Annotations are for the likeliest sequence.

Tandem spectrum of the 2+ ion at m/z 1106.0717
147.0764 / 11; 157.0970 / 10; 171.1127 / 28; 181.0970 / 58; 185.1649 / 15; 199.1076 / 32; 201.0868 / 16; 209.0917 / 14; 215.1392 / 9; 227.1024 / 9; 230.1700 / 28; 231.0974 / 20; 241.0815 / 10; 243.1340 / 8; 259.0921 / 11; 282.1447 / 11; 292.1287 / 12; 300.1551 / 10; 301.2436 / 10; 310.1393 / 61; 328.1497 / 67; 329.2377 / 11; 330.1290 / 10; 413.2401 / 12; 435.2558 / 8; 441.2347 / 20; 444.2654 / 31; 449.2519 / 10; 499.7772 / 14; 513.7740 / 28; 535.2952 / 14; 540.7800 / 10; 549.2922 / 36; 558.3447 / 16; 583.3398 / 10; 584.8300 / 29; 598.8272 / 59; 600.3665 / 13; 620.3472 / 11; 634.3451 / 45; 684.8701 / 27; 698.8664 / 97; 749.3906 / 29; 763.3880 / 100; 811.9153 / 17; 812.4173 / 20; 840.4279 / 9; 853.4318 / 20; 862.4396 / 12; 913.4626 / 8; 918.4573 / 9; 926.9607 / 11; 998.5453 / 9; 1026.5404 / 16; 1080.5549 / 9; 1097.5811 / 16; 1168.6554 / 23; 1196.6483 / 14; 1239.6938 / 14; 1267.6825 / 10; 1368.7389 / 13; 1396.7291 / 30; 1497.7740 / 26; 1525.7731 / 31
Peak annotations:
m/z 147.0764: y2+
m/z 329.2377: b1+
m/z 444.2654: b2+
m/z 600.3665: b3+
m/z 1026.5404: b7+
m/z 1097.5811: b8+
m/z 1196.6483: b9+
m/z 598.8272: b9++
m/z 1267.6825: b10+
m/z 634.3451: b10++
m/z 1396.7291: b11+
m/z 698.8664: b11++
m/z 1525.7731: b12+
m/z 763.3880: b12++
m/z 811.9153: b13++
m/z 862.4396: b14++
m/z 926.9607: b15++
m/z 583.3398: b3-NH3+
m/z 1080.5549: b8-NH3+
m/z 853.4318: b14-H2O++
m/z 301.2436: a1+
m/z 998.5453: a7+
m/z 1168.6554: a9+
m/z 1239.6938: a10+
m/z 1368.7389: a11+
m/z 1497.7740: a12+
m/z 157.0970: int(VG)
m/z 171.1127: int(AV)
m/z 181.0970: int(PT-H2O)
m/z 199.1076: int(PT)
m/z 201.0868: int(AE)
m/z 209.0917: int(EP-H2O)
m/z 215.1392: int(EI-CO)
m/z 227.1024: int(EP)
m/z 231.0974: int(TE)
m/z 241.0815: int(EE-H2O)
m/z 243.1340: int(EI)
m/z 259.0921: int(EE)
m/z 282.1447: int(EAV-H2O)
m/z 300.1551: int(EAV)
m/z 310.1393: int(EPT-H2O)
m/z 328.1497: int(EPT)
m/z 330.1290: int(AEE)
m/z 441.2347: int(PTEI)
m/z 230.1700: cleaved tag
m/z 812.4173: b13++ 13C
Leading candidate: [+229.1629]-VDRPAEEAVAEEPTEIVGA
Conf.: 0.99
Elemental formula: C92[13C]4H156N23[15N]O35; Calculated mass: 2210.1269 Da; Matched intensity: 79%; Protein match: Small ribosomal subunit protein eS1 (KIW84_065565, A0A9D4WH73); Protein positions: 243-261; Measured neutral mass: 2210.129 Da

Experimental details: The sample was sourced from Lathyrus oleraceus subsp. oleraceus. Sample details: material: seed protein isolate. Digestion: trypsin. Measured on Q Exactive (HCD).